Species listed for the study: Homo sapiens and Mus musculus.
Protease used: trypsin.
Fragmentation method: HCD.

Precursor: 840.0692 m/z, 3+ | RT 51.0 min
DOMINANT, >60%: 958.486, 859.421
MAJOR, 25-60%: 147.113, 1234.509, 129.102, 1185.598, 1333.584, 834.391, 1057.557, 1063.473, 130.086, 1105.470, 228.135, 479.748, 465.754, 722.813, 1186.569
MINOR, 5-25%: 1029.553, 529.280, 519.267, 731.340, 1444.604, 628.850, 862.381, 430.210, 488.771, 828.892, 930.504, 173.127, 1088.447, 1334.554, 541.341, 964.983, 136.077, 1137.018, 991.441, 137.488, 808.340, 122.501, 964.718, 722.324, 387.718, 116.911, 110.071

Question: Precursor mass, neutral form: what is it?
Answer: Result 2517.186 Da; calc: (m/z − 1.00728) × 3.

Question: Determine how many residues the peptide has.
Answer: Length: 21 residues.

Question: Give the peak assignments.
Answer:
* 147.113 = y1
* 862.381 = y7
* 991.441 = y8
* 1105.470 = y9
* 1234.509 = y10
* 1333.584 = y11
* 519.267 = b4
* 859.421 = b7
* 430.210 = b7++
* 958.486 = b8
* 479.748 = b8++
* 1057.557 = b9
* 529.280 = b9++
* 1185.598 = b10
* 1063.473 = b18++
* 1137.018 = b19++
* 1186.569 = b20++
* 129.102 = y1-H2O
* 130.086 = y1-NH3
* 1088.447 = y9-NH3
* 1444.604 = y12-NH3
* 722.324 = y12-H2O++
* 722.813 = y12-NH3++
* 834.391 = precursor-NH3+++
* 228.135 = internal VQ
* 110.071 = imm H
* 136.077 = imm Y

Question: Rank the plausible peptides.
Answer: ARQYPWGVVQVENENHCDFVK
Posterior probability: 99%

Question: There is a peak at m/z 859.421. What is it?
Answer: m/z 859.421 is identified as b7, representing the first 7 residues (ARQYPWG), charge 1+.

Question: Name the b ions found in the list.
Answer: b4, b7, b8, b9, b10, b18, b19 and b20.

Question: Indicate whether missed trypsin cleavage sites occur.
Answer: Yes, 1: after R2.